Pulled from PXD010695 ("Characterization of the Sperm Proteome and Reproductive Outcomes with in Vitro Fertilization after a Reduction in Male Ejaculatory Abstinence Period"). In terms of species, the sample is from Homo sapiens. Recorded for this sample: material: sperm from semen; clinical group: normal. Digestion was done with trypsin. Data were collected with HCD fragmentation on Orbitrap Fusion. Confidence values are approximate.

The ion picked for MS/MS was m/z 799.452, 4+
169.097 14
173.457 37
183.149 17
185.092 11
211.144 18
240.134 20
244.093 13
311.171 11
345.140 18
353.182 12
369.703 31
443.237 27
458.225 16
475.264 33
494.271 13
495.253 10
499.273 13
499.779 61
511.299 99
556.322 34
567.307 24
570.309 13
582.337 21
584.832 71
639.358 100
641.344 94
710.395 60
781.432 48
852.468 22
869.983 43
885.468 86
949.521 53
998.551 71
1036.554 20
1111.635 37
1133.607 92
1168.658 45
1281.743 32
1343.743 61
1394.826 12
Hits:
1) [TMT6plex]-GPDAAPFLLGLLTNELPLPSPAAAGAPPAAR - 0.99
Modified residues: a TMT 6/10/11-plex tag on the N-terminus
Calculated monoisotopic mass: 3193.7702 Da
Explained intensity: 80%
Bond coverage: 19 of 30
Protein match: Iron-sulfur cluster assembly factor IBA57, mitochondrial (IBA57, Q5T440)
Protein positions: 63-93
Protein's organism: Homo sapiens
Observed mass: 3193.779 Da
Fragment matches: AP internal (169.10); LP-28 internal (183.15); PS internal (185.09); LP internal (211.14); AAP internal (240.13); NE internal (244.09); PAAA internal (311.17); TNE internal (345.14); PSPA internal (353.18); LTNE internal (458.23); y11^2 (475.26); y5-17 (494.27); PSPAAA internal (495.25); b3 (499.27); y5 (511.30); y13^2 (567.31); b4 (570.31); y6 (582.34); y7 (639.36); b5 (641.34); y8 (710.40); y9 (781.43); y10 (852.47); b7 (885.47); y11 (949.52); b8 (998.55); y12 (1036.55); b9 (1111.64); y13 (1133.61); b10 (1168.66); b11 (1281.74); y15 (1343.74); b12 (1394.83)